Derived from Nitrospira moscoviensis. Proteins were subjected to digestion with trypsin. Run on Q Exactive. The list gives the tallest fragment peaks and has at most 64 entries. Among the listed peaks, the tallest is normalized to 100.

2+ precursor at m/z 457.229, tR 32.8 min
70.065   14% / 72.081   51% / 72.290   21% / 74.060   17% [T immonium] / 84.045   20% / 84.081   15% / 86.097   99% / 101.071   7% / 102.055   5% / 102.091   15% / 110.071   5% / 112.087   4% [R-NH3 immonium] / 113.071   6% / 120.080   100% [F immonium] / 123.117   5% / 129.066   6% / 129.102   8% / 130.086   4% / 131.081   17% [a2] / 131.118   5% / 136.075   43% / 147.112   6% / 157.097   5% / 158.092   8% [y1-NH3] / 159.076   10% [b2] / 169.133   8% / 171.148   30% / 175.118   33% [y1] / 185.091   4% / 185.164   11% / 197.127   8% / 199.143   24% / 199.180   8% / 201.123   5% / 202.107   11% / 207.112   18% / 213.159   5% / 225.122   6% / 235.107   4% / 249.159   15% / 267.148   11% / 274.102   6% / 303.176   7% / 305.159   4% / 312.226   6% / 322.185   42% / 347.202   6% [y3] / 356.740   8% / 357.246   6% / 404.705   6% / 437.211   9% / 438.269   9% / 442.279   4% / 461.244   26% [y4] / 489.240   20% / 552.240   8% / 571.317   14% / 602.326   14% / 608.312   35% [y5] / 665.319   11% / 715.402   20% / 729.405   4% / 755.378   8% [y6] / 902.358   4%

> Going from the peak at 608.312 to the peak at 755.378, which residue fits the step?
Observed difference: 147.066. Matching residue: phenylalanine (F). Residue mass: 147.068.

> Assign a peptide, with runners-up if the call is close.
ASFFNTAR
Match confidence: very strong, 99%

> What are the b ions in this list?
b2.

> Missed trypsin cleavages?
No site was missed.